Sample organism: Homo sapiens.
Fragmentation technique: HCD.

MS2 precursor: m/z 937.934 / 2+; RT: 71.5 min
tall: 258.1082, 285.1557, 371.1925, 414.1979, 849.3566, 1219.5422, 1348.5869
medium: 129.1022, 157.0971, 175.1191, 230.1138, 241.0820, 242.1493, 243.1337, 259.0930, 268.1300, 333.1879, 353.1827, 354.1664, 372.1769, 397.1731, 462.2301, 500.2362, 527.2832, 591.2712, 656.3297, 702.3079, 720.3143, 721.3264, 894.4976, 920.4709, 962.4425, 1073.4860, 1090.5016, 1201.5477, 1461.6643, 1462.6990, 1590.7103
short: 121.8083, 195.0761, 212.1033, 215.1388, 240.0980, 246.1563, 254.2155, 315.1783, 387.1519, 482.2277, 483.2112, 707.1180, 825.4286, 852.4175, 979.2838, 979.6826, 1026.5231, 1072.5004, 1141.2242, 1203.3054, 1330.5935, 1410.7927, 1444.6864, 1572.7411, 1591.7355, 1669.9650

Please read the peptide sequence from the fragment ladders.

With a charge of 2+, the precursor at m/z 937.934 amounts to 1873.853 Da as a neutral molecule.

y series (read from the C-terminus; start 19.018, water plus a proton):
y1 175.1191: +156.1013 = R
y2 246.1563: +71.0372 = A
y3 333.1879: +87.0316 = S
y4 462.2301: +129.0422 = E
y5 591.2712: +129.0411 = E
y6 720.3143: +129.0431 = E
y7 849.3566: +129.0423 = E
y8 962.4425: +113.0859 = L/I
y9 1090.5016: +128.0591 = Q
y10 1219.5422: +129.0406 = E
y11 1348.5869: +129.0447 = E
y12 1461.6643: +113.0774 = L/I
y13 1590.7103: +129.0460 = E
What remains between the final y ion and the whole peptide (MH+)? 284.15 = possibly Q + R (order not shown)

b series (read from the N-terminus; start 1.007, a proton):
b 157.0971: +156.0898 = possibly R, or G + V (order not shown)
b 285.1557: +128.0586 = Q
b 414.1979: +129.0422 = E
b 527.2832: +113.0853 = L/I
b 656.3297: +129.0465 = E

These singly charged ions give only part of the sequence: (156.0898 Da)QELEEQLEEEESAR. I and L are not distinguished.

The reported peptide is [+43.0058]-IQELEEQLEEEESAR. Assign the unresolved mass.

Gap 156.0898 -> [+43.0058]-I (156.090)
Whole peptide: calculated 1873.854 Da, measured 1873.853.

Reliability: confident
Peak annotations:
  175.1191 y1+
  246.1563 y2+
  333.1879 y3+
  462.2301 y4+
  591.2712 y5+
  720.3143 y6+
  849.3566 y7+
  962.4425 y8+
  1090.5016 y9+
  1219.5422 y10+
  1348.5869 y11+
  1461.6643 y12+
  1590.7103 y13+
  157.0971 b1+
  285.1557 b2+
  414.1979 b3+
  527.2832 b4+
  656.3297 b5+
  315.1783 y3-H2O+
  702.3079 y6-H2O+
  1072.5004 y9-H2O+
  268.1300 b2-NH3+
  397.1731 b3-NH3+
  129.1022 a1+
  215.1388 int. EL-CO
  230.1138 int. QE-CO
  240.0980 int. QE-H2O
  241.0820 int. EE-H2O
  242.1493 int. QL
  243.1337 int. EL
  258.1082 int. QE
  259.0930 int. EE
  353.1827 int. QEL-H2O
  354.1664 int. ELE-H2O
  371.1925 int. QEL
  372.1769 int. ELE
  387.1519 int. EEQ
  500.2362 int. QELE